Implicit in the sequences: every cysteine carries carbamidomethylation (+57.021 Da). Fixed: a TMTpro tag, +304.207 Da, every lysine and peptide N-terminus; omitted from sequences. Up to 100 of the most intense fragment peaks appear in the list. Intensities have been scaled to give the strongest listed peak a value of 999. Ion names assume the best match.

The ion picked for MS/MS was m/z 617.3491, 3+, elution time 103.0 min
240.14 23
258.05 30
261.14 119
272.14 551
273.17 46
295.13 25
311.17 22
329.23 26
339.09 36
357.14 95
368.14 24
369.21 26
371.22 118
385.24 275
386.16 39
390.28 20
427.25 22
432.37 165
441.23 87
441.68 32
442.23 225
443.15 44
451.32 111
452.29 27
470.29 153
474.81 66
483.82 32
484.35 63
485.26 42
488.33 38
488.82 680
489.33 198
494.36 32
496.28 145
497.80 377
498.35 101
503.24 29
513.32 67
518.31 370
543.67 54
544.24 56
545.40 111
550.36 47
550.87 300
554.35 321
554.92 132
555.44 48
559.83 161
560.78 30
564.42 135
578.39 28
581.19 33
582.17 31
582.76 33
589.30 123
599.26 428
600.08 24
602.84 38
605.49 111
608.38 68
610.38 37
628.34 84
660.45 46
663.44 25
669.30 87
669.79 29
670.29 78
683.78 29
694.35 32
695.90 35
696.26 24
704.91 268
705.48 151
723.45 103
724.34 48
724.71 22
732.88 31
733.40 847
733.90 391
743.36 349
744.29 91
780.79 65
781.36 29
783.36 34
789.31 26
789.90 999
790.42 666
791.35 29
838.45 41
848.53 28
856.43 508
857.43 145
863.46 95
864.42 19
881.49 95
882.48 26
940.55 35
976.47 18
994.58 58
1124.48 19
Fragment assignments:
* 272.14 = y2+
* 385.24 = y3+
* 386.16 = y3+ isotope
* 441.23 = b6++
* 442.23 = y4+
* 443.15 = y4+ isotope
* 488.82 = b7-H2O++
* 496.28 = y5-NH3+
* 497.80 = b7++
* 513.32 = y5+
* 545.40 = b8-H2O++
* 554.35 = b8++
* 564.42 = y11++
* 610.38 = b3+
* 628.34 = y6+
* 669.30 = b10++
* 694.35 = y13++
* 704.91 = b11++
* 723.45 = b4+
* 733.40 = b12++
* 743.36 = y7+
* 744.29 = y7+ isotope
* 789.90 = b13++
* 856.43 = y8+
* 857.43 = y8+ isotope
* 863.46 = b6-H2O+
* 864.42 = b6-H2O+ isotope
* 881.49 = b6+
* 882.48 = b6+ isotope
* 994.58 = b7+
Proposed sequence: ASFIGTILDDAGLPR
Assignment confidence: 99%
Modifications: only the fixed ones | Molecular formula: C77[13C]7H137N19[15N]2O25 | Monoisotopic mass: 1849.0270 Da | Share of listed intensity explained: 55% | Cleavages seen: 11 of 14 | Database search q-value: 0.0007 | Organism: Streptomyces formicae

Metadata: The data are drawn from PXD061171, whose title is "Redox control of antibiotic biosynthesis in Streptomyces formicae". Sample organism: Streptomyces formicae. Sample conditions: material: whole-cell biomass; medium: SFM agar; time: 5 days growth. Protease: trypsin. The fragmentation method was CID, and the measurements were made on Orbitrap Eclipse. Expect fragment mass errors of up to 0.5 m/z.